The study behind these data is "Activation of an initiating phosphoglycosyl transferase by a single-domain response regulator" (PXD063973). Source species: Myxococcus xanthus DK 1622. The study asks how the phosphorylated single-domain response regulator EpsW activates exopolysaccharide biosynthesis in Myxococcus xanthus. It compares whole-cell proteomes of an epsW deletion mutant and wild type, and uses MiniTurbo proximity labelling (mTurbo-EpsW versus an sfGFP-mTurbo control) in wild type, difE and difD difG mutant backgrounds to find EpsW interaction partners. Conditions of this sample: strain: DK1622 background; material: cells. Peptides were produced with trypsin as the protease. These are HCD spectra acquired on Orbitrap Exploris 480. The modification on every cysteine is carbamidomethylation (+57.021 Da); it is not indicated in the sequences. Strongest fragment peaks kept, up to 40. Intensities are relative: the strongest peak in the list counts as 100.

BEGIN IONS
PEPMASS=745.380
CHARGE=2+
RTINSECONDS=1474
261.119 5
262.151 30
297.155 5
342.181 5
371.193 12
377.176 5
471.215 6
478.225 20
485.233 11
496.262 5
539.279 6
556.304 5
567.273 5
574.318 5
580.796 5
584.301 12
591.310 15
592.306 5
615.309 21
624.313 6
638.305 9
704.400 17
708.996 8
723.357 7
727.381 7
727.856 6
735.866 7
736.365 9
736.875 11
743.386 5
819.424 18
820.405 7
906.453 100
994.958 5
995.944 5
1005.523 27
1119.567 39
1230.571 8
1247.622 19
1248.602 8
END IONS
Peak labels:
ion	m/z
y2	262.151
y3	377.176
y4	478.225
y5	591.310
y6	704.400
y7	819.424
y8	906.453
y9	1005.523
y10	1119.567
y11	1247.622
y11++	624.313
b3	371.193
b4	485.233
b5	584.301
y11-H2O++	615.309
b5-NH3	567.273
prec-H2O++	736.365
prec-NH3++	736.875
Candidate: IEQNVSDLLTDSR
Chance of being right: 0.99
Modified residues: none; Monoisotopic mass: 1488.7420 Da; Explained intensity: 74%; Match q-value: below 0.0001; Protein: 4-alpha-glucanotransferase (malQ, Q1CYD7); Protein positions: 487-499; Species: Myxococcus xanthus